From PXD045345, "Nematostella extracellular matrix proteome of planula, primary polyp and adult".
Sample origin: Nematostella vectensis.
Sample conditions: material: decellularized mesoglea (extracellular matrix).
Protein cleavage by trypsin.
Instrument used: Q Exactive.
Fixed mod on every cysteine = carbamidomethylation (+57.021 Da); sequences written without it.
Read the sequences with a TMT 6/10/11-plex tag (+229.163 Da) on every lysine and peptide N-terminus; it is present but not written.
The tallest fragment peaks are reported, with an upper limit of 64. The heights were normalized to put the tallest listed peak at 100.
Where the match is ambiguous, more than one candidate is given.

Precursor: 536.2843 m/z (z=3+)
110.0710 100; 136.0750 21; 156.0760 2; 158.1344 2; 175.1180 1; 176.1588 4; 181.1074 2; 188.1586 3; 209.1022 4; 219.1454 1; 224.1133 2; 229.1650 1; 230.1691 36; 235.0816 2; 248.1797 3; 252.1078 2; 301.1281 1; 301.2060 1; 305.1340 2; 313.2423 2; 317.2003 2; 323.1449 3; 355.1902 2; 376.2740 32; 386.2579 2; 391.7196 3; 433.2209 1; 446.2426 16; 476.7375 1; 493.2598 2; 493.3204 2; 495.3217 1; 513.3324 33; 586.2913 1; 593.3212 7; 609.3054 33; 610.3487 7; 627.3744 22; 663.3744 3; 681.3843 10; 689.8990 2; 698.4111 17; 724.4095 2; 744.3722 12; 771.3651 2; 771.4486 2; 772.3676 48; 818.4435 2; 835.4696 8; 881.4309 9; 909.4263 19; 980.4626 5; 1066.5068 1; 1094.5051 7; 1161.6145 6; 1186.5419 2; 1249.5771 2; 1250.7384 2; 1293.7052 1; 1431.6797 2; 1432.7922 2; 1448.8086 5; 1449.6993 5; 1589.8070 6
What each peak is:
mz,ion
110.0710,immonium H
772.3676,b4
230.1691,tag ion
513.3324,y2
609.3054,b3
376.2740,y1
627.3744,y3
136.0750,immonium Y
909.4263,b5
698.4111,y4
446.2426,b2
744.3722,a4
681.3843,y4-NH3
881.4309,a5
835.4696,y5
1094.5051,b7
610.3487,y3-NH3
980.4626,b6
209.1022,int(HA)
323.1449,int(HAN)
818.4435,y5-NH3
317.2003,b1
252.1078,int(NH)
181.1074,int(HA-CO)
224.1133,int(NH-CO)
1066.5068,a7
301.1281,int(YH)
495.3217,y2-H2O
Best match: SEYYHANHK
P(correct): 99%
Next best: none in contention
Chemical formula: C67[13C]8H109N17[15N]2O20
Calculated mass: 1605.8305 Da
Bonds covered: 8 of 8
Species: Nematostella vectensis